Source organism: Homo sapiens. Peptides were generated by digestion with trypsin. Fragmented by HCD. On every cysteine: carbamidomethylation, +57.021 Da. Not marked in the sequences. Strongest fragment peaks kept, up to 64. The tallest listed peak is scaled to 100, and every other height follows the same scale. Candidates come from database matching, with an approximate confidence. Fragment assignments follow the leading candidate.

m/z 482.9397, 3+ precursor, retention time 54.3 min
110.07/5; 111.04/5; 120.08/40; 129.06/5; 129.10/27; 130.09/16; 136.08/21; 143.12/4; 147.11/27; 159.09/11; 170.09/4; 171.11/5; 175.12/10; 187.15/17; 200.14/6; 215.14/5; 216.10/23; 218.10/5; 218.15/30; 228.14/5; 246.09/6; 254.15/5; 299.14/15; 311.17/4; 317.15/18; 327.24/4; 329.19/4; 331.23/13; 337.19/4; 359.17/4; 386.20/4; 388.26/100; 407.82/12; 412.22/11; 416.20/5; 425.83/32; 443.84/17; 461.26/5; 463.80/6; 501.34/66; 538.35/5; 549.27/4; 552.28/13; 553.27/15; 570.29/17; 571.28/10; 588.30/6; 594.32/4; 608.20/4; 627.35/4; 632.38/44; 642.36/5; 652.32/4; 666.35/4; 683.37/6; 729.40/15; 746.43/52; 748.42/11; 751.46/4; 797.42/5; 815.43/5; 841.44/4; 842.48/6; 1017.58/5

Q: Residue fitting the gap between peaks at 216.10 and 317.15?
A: The gap equals 101.05 and corresponds to threonine (T), which has a residue mass of 101.05.

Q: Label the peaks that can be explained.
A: 147.11 [y1] | 218.15 [y2] | 331.23 [y3] | 388.26 [y4] | 501.34 [y5] | 632.38 [y6] | 746.43 [y7] | 1017.58 [y10] | 216.10 [b2] | 317.15 [b3] | 588.30 [b6] | 815.43 [b8] | 129.10 [y1-H2O] | 130.09 [y1-NH3] | 200.14 [y2-H2O] | 729.40 [y7-NH3] | 842.48 [y8-NH3] | 299.14 [b3-H2O] | 412.22 [b4-H2O] | 570.29 [b6-H2O] | 571.28 [b6-NH3] | 683.37 [b7-H2O] | 797.42 [b8-H2O] | 143.12 [IG-CO internal] | 171.11 [IG internal] | 187.15 [TI-CO internal] | 215.14 [TI internal] | 218.10 [NM-CO internal] | 228.14 [LN internal] | 246.09 [NM internal] | 359.17 [LNM internal] | 386.20 [NTIG internal] | 416.20 [NMLG internal]

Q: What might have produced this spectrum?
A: TNTIGTLNMLGLAK - high

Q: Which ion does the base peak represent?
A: The annotation at m/z 388.26 is y4, which stands for the last 4 residues (GLAK), charge 1+.